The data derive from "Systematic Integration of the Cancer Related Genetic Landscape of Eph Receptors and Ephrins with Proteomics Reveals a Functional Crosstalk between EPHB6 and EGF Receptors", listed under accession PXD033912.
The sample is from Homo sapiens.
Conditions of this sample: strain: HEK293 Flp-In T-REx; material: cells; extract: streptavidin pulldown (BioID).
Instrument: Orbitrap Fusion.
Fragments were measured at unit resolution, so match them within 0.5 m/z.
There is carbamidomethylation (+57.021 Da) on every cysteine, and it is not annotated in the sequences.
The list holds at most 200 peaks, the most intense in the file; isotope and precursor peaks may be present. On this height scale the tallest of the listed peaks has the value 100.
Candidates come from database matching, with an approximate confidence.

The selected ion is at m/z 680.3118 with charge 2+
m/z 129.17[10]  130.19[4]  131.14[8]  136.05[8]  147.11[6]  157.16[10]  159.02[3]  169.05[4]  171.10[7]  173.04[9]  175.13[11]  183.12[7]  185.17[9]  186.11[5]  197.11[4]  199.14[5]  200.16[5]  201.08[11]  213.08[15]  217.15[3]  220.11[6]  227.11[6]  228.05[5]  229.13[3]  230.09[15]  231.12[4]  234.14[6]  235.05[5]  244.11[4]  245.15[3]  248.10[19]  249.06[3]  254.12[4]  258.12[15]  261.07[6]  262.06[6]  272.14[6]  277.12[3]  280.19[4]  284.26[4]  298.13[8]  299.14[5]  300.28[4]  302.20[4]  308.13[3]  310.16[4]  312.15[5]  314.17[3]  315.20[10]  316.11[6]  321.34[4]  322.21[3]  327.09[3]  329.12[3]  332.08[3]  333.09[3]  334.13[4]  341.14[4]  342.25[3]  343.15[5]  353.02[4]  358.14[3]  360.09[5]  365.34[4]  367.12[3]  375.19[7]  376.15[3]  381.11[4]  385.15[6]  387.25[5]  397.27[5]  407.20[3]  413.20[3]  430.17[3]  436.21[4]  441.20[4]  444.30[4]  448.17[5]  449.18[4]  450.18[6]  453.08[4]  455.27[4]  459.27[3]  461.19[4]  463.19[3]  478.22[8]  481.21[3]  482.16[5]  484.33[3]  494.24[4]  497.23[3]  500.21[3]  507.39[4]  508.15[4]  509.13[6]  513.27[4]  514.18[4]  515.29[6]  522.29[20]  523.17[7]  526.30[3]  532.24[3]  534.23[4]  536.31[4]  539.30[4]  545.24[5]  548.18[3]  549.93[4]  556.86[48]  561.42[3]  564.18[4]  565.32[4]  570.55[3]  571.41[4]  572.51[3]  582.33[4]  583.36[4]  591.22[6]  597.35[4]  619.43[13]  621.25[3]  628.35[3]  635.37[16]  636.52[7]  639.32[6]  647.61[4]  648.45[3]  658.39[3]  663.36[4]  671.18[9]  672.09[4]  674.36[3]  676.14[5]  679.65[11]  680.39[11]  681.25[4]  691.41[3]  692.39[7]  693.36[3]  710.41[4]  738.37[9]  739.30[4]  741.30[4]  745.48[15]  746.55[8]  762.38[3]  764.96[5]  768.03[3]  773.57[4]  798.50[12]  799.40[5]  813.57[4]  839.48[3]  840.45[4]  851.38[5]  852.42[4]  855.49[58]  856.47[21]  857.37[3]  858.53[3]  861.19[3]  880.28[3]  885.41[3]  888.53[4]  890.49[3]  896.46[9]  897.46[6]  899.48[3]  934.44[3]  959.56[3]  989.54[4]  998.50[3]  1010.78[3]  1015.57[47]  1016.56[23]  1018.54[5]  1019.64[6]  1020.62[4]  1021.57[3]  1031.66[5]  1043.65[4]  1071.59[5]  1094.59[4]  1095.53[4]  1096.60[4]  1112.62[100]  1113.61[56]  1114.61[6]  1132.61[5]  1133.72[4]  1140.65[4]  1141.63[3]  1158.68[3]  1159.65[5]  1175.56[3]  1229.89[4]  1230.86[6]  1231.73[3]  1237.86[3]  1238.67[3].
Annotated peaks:
136.05  Imm-Y
157.16  y(1)-H2O
175.13  y(1)
220.11  a(2)
230.09  b(2)-H2O
248.10  b(2)
327.09  b(3)-H2O
375.19  y(3)
522.29  y(4)
523.17  y(4) M+1
556.86  y(9) 2+
635.37  y(5)
636.52  y(5) M+1
671.18  prec-H2O 2+
798.50  y(6)
799.40  y(6) M+1
855.49  y(7)
856.47  y(7) M+1
1015.57  y(8)
1016.56  y(8) M+1
1094.59  y(9)-H2O
1112.62  y(9)
1113.61  y(9) M+1
Rank 1: SCPCGYIFISR - almost certain, 99%
Precursor error: -1.5 ppm; Intensity explained: 38%; Source protein: UPF0547 protein C16orf87 (C16orf87, Q6PH81); Protein's organism: Homo sapiens; Residues the ladder does not order: S1-C2, I9-S10